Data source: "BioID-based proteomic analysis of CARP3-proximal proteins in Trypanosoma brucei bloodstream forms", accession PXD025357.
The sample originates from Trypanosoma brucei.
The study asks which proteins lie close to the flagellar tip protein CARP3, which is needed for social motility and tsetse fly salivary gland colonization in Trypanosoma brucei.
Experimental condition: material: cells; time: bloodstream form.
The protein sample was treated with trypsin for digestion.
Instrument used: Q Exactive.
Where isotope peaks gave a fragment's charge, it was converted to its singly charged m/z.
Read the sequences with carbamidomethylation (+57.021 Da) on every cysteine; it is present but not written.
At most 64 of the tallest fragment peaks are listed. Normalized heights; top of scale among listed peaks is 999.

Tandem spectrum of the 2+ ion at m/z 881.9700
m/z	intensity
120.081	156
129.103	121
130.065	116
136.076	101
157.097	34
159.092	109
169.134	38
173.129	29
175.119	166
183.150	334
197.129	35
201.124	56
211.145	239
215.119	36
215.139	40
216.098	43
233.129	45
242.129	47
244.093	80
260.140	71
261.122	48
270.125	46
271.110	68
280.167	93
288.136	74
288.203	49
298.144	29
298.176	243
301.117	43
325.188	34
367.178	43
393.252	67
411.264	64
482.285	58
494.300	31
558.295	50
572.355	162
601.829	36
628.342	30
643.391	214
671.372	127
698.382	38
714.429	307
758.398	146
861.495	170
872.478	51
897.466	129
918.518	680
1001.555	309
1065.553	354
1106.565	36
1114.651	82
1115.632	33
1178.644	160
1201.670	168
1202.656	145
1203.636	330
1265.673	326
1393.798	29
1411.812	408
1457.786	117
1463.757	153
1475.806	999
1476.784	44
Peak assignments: 1475.806 -> y14; 918.518 -> y9; 1411.812 -> y14-CH4SO; 1065.553 -> y10; 183.150 -> int(PL-CO); 1265.673 -> y12; 1001.555 -> y10-CH4SO; 714.429 -> y7; 298.176 -> int(PLS); 211.145 -> int(PL); 643.391 -> y6; 861.495 -> y8; 1201.670 -> y12-CH4SO; 175.119 -> y1; 572.355 -> y5; 1178.644 -> y11; 120.081 -> immonium F; 1457.786 -> y14-H2O; 159.092 -> immonium W; 280.167 -> int(PLS-H2O); 288.136 -> b2; 260.140 -> a2; 411.264 -> int(PLSL); 201.124 -> int(LS); 558.295 -> int(PLSLM(+15.99)); 288.203 -> y2; 270.125 -> b2-H2O; 367.178 -> b3-H2O; 698.382 -> b6; 173.129 -> int(LS-CO)
ID: WTPLSLM(+15.99)GFAAGNLLR
ID confidence: 0.99
Next best: none found
PTMs: oxidation on M7 | Share of listed intensity explained: 71% | Backbone bonds with an ion: 11 of 15 | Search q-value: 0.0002 | Measured neutral mass: 1761.925 Da